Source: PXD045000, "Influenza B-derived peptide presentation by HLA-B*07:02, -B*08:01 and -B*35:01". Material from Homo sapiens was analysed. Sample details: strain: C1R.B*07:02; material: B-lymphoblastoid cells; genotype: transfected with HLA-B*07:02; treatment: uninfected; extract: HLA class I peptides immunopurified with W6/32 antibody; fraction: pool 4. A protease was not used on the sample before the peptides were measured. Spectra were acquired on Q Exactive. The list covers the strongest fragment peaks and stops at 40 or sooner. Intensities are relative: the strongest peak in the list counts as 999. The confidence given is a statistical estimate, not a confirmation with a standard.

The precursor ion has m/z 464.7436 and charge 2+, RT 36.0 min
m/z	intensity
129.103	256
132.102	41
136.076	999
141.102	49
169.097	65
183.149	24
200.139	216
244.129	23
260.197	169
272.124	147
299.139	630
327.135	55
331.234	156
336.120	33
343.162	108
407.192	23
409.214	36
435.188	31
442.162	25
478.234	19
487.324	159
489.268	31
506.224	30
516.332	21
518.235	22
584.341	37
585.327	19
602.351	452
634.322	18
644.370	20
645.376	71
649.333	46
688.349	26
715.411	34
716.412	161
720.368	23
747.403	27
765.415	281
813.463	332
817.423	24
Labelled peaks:
* 132.102 = y1
* 136.076 = immonium Y
* 200.139 = AK internal
* 260.197 = y2
* 272.124 = DGV internal
* 299.139 = a2
* 327.135 = b2
* 331.234 = y3
* 336.120 = YDG internal
* 343.162 = DGVA internal
* 435.188 = YDGV internal
* 442.162 = b3
* 487.324 = y5
* 584.341 = y6-H2O
* 585.327 = y6-NH3
* 602.351 = y6
* 747.403 = y7-H2O
* 765.415 = y7
Proposed sequence: YYDGVAKI (0.99)
Modified residues: none | Elemental formula: C44H65N9O13 | Bonds covered: 6 of 7 | Neutral mass: 927.473 Da | Residues whose order the peaks leave open: G4-V5